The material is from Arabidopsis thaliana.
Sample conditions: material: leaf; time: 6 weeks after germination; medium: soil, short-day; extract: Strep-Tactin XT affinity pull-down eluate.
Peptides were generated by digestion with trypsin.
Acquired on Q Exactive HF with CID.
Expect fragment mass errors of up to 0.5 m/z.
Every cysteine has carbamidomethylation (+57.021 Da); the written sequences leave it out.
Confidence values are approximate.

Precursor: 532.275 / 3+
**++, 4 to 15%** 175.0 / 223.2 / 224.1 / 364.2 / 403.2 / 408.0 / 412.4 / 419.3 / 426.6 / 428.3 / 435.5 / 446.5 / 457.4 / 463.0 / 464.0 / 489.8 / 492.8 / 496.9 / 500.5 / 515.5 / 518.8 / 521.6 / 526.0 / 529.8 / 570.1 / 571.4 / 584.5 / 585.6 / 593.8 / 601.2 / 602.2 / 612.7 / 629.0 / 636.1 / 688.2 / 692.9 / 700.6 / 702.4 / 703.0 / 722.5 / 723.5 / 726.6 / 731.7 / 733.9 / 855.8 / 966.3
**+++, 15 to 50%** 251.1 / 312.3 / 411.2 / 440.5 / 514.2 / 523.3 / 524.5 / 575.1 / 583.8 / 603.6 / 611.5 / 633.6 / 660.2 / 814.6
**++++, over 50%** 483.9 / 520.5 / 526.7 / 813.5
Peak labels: y2 +HR = 312.3, y3 +V = 411.2, y4 +L = 524.5, y5 +S = 611.5, y6 +D = 726.6, y7^2 +E = 428.3, y8^2 +H = 496.9, y9^2 +R = 575.1, y10^2 +G = 603.6, y11^2 +L = 660.2, y11^3 = 440.5, b7^2 = 435.5, b8^2 +D = 492.8, b8-H2O^2 = 483.9, b11-H2O^2 = 633.6, parent-H2O^3 = 526.7, y5+i = 612.7
Leading candidate: EFLGRHEDSLVHR
Estimated confidence: 99%
Formula: C69H107N23O21
Theoretical neutral mass: 1593.8012 Da
Share of listed intensity explained: 42%
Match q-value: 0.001
Neutral mass: 1593.803 Da
Order not shown by the fragments: E1-F2, H12-R13